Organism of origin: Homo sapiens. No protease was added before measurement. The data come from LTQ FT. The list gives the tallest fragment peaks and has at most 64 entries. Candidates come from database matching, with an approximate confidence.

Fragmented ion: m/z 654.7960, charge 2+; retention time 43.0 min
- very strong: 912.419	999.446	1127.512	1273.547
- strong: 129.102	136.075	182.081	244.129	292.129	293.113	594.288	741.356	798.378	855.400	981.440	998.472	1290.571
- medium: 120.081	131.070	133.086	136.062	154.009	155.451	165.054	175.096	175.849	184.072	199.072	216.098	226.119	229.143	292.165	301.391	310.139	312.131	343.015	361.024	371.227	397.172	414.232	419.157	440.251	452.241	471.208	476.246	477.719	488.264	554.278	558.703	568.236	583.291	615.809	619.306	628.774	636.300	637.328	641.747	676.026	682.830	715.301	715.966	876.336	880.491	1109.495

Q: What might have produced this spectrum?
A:
- KYSSQFGGGSQY (almost certain)

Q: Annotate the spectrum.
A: 1127.512 b11, 999.446 b10, 912.419 b9, 182.081 y1, 136.075 Y immonium, 981.440 b10-H2O, 741.356 b6, 293.113 y2-NH3, 798.378 b7, 594.288 b5, 855.400 b8, 292.129 y2-H2O, 216.098 int SQ, 568.236 y6, 1109.495 b11-H2O, 310.139 y2, 120.081 F immonium, 715.301 y7, 292.165 b2, 397.172 y3